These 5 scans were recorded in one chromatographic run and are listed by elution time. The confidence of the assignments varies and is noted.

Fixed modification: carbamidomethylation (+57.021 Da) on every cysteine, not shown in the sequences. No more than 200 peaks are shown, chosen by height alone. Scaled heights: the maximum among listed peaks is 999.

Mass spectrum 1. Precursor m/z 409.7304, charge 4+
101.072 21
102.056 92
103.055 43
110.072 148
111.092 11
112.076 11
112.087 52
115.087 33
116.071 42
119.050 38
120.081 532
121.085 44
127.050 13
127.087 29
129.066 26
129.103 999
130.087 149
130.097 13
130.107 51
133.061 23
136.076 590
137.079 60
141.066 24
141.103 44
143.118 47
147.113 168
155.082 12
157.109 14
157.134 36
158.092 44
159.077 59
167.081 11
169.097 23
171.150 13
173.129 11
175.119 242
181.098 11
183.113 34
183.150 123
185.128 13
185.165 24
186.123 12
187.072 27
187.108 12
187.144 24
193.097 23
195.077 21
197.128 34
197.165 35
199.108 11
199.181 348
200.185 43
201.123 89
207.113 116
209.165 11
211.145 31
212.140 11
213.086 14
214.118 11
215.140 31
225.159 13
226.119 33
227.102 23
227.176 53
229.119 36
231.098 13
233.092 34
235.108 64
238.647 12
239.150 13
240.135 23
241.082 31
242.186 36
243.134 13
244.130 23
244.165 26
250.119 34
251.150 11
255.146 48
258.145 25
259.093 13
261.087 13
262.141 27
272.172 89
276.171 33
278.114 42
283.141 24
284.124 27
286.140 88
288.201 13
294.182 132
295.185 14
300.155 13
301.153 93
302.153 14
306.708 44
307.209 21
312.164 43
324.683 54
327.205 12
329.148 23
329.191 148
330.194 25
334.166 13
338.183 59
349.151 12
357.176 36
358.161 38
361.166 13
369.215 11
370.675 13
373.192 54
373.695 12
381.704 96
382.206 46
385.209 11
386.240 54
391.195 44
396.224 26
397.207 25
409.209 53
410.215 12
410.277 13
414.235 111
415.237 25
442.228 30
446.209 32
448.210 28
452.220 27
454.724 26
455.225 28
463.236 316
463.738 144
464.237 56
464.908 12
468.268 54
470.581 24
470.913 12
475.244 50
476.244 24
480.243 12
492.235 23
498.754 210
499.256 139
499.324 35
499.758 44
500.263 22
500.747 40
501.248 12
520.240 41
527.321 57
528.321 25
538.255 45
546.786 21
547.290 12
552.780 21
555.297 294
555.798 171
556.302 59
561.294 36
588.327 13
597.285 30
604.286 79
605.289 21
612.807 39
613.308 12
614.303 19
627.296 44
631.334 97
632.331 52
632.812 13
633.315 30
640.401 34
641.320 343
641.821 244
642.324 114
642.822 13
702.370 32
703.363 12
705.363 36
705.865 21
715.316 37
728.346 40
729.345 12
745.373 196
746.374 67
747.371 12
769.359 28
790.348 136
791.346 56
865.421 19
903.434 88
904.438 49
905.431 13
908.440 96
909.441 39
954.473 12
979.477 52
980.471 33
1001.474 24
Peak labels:
136.08: Imm-Y
199.18: a2
641.32: y11^2
463.24: y7^2
555.30: y9^2
641.82: y11^2 iso1
175.12: y1
498.75: y8^2
745.37: y6-17
555.80: y9^2 iso1
329.19: y3
463.74: y7^2 iso1
499.26: y8^2 iso1
207.11: int. AY-28
642.32: y11^2 iso2
414.24: int. LKGD
631.33: y5-17
381.70: y6^2
908.44: y7-17
301.15: int. KGD
272.17: y2
201.12: int. DL-28
286.14: int. GDL
746.37: y6-17 iso1
235.11: int. AY
137.08: Imm-Y iso1
556.30: y9^2 iso2
527.32: b5
464.24: y7^2 iso2
468.27: y4-17
324.68: y5^2
373.19: y6-17^2
227.18: b2
112.09: Imm-R-17
979.48: y8-17
255.15: y2-17
382.21: y6^2 iso1
499.76: y8^2 iso2
158.09: y1-17
312.16: y3-17
200.19: a2 iso1
278.11: int. YN
909.44: y7-17 iso1
612.81: y10^2
229.12: int. DL
705.36: y12^2
157.13: int. LA-28
357.18: int. GDLA
242.19: int. LK
499.32: a5
250.12: int. YN-28
640.40: b6
127.09: int. GP-28
455.23: y7-17^2 iso1
454.72: y7-17^2
415.24: int. LKGD iso1
528.32: b5 iso1
330.19: y3 iso1
470.58: y12^3
500.26: y8^2 iso3
546.79: y9-17^2
705.87: y12^2 iso1
302.15: int. KGD iso1
157.11: y1-18
642.82: y11^2 iso3
185.13: int. LA
300.16: int. DLA
632.81: y11-17^2
155.08: int. GP
186.12: int. KG
373.70: y6-17^2 iso1
470.91: y12^3 iso1
747.37: y6-17 iso2
349.15: int. AYN
613.31: y10^2 iso1
547.29: y9-17^2 iso1
209.17: b2-18
Rank 1: LLKGDLAYNYRGPR - 99%
Formula: C74H118N22O20; Theoretical neutral mass: 1634.8893 Da

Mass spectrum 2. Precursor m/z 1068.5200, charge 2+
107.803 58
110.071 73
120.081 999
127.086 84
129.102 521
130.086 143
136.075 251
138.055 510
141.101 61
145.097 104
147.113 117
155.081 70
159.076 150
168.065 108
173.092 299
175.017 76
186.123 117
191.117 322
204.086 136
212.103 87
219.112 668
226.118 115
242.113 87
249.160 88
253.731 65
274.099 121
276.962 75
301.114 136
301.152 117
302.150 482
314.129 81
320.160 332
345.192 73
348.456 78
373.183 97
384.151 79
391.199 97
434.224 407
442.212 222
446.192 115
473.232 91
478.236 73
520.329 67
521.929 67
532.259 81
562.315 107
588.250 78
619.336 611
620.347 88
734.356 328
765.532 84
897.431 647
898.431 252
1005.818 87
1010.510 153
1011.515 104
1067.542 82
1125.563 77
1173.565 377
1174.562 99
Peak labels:
120.08: Imm-F
219.11: b2
897.43: y8
619.34: y6
129.10: y1-18
302.15: b3-18
434.22: y4
1173.57: y10
320.16: b3
734.36: y7
191.12: a2
173.09: int. AT
898.43: y8 iso1
136.08: Imm-Y
1010.51: y9
159.08: int. AS
130.09: y1-17
301.11: int. DGQ
147.11: y1
301.15: int. DGK
186.12: int. GK
562.32: y5
1011.52: y9 iso1
145.10: int. AT-28
1174.56: y10 iso1
373.18: b4-18
391.20: b4
478.24: b5
155.08: int. AT-18
Rank 1: FATASADGQIYIYDGKTGEK as its M+1 isotope - 90%
Formula: C95H143N23O33; Theoretical neutral mass: 2134.0219 Da

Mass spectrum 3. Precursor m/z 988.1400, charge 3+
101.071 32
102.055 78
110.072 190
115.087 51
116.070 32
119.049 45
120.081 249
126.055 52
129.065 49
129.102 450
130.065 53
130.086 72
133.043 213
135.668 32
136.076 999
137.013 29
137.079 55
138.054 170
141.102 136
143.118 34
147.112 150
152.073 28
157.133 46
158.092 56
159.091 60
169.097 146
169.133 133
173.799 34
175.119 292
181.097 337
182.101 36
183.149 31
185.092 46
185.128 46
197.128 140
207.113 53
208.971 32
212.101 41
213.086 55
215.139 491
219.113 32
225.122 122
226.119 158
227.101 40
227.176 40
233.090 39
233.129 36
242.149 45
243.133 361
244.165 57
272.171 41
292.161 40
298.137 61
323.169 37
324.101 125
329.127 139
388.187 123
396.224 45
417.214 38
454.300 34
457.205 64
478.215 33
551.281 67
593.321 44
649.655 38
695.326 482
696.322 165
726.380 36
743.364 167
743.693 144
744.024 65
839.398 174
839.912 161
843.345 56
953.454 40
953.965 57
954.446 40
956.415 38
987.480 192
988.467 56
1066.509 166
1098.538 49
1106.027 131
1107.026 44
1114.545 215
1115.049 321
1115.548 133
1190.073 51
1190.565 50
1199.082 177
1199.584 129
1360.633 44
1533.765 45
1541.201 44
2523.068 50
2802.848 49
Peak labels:
136.08: Imm-Y
215.14: a2
695.33: y5
243.13: b2
1115.05: y19^2
175.12: y1
133.04: Imm-C(cam)
110.07: Imm-H
1199.08: y21^2
1066.51: y18^2
839.91: y14^2
226.12: int. PQ
169.10: int. PA
329.13: int. CPA
141.10: int. PA-28
1115.55: y19^2 iso1
1106.03: y19-18^2
1199.58: y21^2 iso1
324.10: int. YC
388.19: b3-18
225.12: b2-18
102.06: a1
551.28: int. PPQID
953.97: y16^2
158.09: y1-17
137.08: Imm-Y iso1
1190.07: y21-18^2
1190.57: y21-18^2 iso1
242.15: int. QI
1360.63: y23^2
227.18: int. II
323.17: int. PPQ
101.07: Imm-Q
Rank 1: EIYCPAPPQIDN[+0.9840]GIIQGERDHYGYR - 60% / EIYCPAPPQ[+0.9840]IDNGIIQGERDHYGYR - 15% / EIYCPAPPQIDNGIIQ[+0.9840]GERDHYGYR - 10%
Too few site-determining ions to place the modification firmly.

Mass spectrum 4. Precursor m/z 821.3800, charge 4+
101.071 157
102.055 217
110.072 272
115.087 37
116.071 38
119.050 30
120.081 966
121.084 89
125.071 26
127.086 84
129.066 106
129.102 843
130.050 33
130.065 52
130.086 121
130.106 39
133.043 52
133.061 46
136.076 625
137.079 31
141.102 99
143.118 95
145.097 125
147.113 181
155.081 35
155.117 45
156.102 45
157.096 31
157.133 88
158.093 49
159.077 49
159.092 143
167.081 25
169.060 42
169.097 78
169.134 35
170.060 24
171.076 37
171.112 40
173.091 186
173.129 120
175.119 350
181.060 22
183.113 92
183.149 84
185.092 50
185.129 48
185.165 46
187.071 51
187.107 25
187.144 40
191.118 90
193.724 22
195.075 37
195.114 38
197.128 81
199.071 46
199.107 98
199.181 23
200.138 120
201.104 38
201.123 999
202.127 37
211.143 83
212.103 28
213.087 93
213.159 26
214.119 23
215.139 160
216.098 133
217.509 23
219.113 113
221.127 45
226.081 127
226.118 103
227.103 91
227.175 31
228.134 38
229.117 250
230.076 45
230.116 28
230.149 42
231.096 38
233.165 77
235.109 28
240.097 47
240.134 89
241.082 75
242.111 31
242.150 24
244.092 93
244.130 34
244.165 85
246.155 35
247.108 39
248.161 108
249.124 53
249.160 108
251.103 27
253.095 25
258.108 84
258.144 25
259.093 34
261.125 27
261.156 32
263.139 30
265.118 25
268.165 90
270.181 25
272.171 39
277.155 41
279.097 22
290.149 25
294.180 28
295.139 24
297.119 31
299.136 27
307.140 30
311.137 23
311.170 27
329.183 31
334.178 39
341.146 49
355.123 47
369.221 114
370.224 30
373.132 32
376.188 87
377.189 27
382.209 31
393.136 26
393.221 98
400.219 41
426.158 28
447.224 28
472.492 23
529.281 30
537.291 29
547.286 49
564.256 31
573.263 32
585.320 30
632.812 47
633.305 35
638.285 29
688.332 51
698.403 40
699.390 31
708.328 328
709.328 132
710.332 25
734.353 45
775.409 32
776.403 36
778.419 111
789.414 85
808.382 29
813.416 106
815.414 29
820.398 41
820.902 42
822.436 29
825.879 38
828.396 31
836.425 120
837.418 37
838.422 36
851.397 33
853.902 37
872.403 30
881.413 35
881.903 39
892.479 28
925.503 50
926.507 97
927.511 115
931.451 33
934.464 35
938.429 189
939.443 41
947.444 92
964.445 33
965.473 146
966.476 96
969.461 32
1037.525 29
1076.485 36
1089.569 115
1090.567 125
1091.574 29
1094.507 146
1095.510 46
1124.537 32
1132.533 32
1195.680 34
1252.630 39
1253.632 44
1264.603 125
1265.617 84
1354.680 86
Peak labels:
201.12: a2
120.08: Imm-F
175.12: y1
708.33: y6
229.12: b2
102.06: Imm-E
938.43: y16-17^2
101.07: Imm-Q
965.47: y8
1094.51: y9
709.33: y6 iso1
1264.60: y11
836.43: y7
393.22: y3
966.48: y8 iso1
947.44: y8-18
121.08: Imm-F iso1
376.19: b3
1265.62: y11 iso1
688.33: y12-17^2
158.09: y1-17
355.12: int. EEN-18
632.81: y11^2
1095.51: y9 iso1
400.22: int. AAKE
825.88: y14^2
202.13: a2 iso1
1076.49: y9-18
881.41: y15-17^2
246.16: y2
633.31: y5-18
1132.53: b10
373.13: int. EEN
775.41: b7
329.18: int. AKE
447.22: b4
311.17: int. AKE-18
377.19: b3 iso1
290.15: int. FAA
710.33: y6 iso2
Rank 1: DIFAAKELEN[+0.9840]EENQEEQGLEEKGEEFAR - 40% / DIFAAKELENEEN[+0.9840]QEEQGLEEKGEEFAR - 25% / DIFAAKELENEENQ[+0.9840]EEQGLEEKGEEFAR - 15% / another sequence or form - 20%
Too few site-determining ions to place the modification firmly.

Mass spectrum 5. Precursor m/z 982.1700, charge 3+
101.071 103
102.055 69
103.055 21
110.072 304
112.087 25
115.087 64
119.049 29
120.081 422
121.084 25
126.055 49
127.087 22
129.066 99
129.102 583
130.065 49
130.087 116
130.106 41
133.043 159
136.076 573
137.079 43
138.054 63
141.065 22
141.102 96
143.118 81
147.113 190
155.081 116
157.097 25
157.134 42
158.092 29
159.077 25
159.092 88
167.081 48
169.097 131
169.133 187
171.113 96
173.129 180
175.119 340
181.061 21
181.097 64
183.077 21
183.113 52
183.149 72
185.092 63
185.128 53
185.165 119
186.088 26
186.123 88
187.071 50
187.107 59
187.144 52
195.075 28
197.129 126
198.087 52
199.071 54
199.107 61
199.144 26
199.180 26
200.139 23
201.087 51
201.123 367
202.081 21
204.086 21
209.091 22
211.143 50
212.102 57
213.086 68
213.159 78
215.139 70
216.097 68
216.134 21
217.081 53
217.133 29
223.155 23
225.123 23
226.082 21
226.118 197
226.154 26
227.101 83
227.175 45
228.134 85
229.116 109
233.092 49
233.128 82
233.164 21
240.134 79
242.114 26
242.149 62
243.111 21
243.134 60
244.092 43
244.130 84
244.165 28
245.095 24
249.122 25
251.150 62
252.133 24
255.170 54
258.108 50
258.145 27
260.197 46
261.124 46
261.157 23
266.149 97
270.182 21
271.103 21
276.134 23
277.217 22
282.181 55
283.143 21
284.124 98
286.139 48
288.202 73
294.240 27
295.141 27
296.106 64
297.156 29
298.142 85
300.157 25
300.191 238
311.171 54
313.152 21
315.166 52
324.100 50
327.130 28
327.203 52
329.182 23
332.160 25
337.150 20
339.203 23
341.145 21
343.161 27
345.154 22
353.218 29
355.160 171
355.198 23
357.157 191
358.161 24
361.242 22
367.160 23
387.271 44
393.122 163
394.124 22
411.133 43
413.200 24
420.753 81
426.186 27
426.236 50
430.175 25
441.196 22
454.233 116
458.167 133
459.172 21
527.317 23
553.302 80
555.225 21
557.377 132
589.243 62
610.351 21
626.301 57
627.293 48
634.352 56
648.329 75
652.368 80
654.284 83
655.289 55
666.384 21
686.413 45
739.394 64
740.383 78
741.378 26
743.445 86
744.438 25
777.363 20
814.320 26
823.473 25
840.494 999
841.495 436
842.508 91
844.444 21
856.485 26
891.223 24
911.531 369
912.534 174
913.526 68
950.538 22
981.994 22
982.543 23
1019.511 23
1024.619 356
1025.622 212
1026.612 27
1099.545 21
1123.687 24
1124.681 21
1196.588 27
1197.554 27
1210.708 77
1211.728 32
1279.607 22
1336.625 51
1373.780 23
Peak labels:
840.49: y8
136.08: Imm-Y
841.50: y8 iso1
911.53: y9
201.12: b2
1024.62: y10
175.12: y1
300.19: b3
1025.62: y10 iso1
226.12: int. APG
357.16: int. CPV
173.13: a2
912.53: y9 iso1
355.16: int. APGE
393.12: int. CYS-18
133.04: Imm-C(cam)
458.17: int. PAEC
557.38: y5
454.23: int. PGEAV
284.12: int. PGE
743.45: y7
298.14: int. EPA
420.75: y8^2
553.30: int. PGEAVV
740.38: b7-17
1210.71: y12
288.20: y2
102.06: Imm-E
739.39: b7-18
282.18: b3-18
311.17: int. LNT-18
183.11: b2-18
327.20: int. VLN
258.11: int. GEA
686.41: y6
387.27: y3
411.13: int. CYS
137.08: Imm-Y iso1
158.09: y1-17
1197.55: b11-17
823.47: y8-17
300.16: int. EAV
112.09: Imm-R-17
1123.69: y11
358.16: int. CPV iso1
329.18: int. LNT
1373.78: y13
527.32: b5
339.20: int. LAPG
394.12: int. CYS-18 iso1
459.17: int. PAEC iso1
1124.68: y11 iso1
610.35: b6-18
270.18: int. AVV
555.23: int. PAECP
Rank 1: SLVLNTEPAECPVCYSVLAPGEAVVLR as its M+1 isotope - 85% / another sequence or form - 15%
Formula: C129H211N33O41S2; Theoretical neutral mass: 2942.4882 Da

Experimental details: In terms of species, the sample is from Homo sapiens. Systematic proteome study of the inflammatory response of primary human endothelial cells and fibroblasts stimulated with interleukin 1-beta, with cells fractionated into secreted, cytoplasmic and nuclear proteins. This dataset holds the cytoplasmic fraction of stimulated umbilical vein endothelial cells only; unstimulated controls are in a separate dataset. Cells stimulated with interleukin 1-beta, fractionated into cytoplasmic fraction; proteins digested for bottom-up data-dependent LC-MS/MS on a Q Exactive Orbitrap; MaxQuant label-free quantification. Enzyme used for proteolysis: trypsin. Acquired with HCD fragmentation.